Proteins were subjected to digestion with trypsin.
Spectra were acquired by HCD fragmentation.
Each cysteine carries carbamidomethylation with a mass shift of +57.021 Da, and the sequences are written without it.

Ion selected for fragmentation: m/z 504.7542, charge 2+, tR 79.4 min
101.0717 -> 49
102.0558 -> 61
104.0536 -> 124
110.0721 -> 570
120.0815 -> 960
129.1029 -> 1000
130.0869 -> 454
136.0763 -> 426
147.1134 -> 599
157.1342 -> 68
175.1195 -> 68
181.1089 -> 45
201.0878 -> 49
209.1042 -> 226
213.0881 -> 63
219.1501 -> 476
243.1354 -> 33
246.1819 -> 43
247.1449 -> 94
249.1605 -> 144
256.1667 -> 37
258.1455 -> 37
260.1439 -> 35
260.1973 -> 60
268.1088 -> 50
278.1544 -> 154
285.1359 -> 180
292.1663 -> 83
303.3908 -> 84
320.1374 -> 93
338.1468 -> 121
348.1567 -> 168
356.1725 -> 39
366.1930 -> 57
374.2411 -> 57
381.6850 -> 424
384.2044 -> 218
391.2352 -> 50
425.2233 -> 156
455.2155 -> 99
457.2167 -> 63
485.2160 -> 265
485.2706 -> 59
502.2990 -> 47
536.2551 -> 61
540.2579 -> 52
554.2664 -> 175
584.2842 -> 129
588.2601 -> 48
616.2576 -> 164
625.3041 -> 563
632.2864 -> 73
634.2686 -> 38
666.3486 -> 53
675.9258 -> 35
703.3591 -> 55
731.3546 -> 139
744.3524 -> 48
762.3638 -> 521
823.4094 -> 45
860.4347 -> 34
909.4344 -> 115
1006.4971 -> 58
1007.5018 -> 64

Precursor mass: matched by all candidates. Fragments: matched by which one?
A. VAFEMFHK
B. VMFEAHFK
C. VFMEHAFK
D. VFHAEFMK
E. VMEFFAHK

Option D, VFHAEFMK. The b and y ion matches total 3 for A, 3 for B, 6 for C, 13 for D and 3 for E.

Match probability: 99%
Fragment ions:
102.0558  Imm-E
104.0536  Imm-M
110.0721  Imm-H
120.0815  Imm-F
129.1029  y1-H2O
130.0869  y1-NH3
147.1134  y1
181.1089  int. HA-CO
201.0878  int. AE
209.1042  int. HA
219.1501  a2
247.1449  b2
260.1439  y2-H2O
278.1544  y2
285.1359  int. FH
320.1374  int. HAE-H2O
338.1468  int. HAE
348.1567  int. AEF
356.1725  int. FHA
366.1930  b3-H2O
381.6850  y6²⁺
384.2044  b3
425.2233  y3
455.2155  y7²⁺
485.2160  int. FHAE
536.2551  y4-H2O
554.2664  y4
584.2842  b5
625.3041  y5
703.3591  a6
731.3546  b6
744.3524  y6-H2O
762.3638  y6
909.4344  y7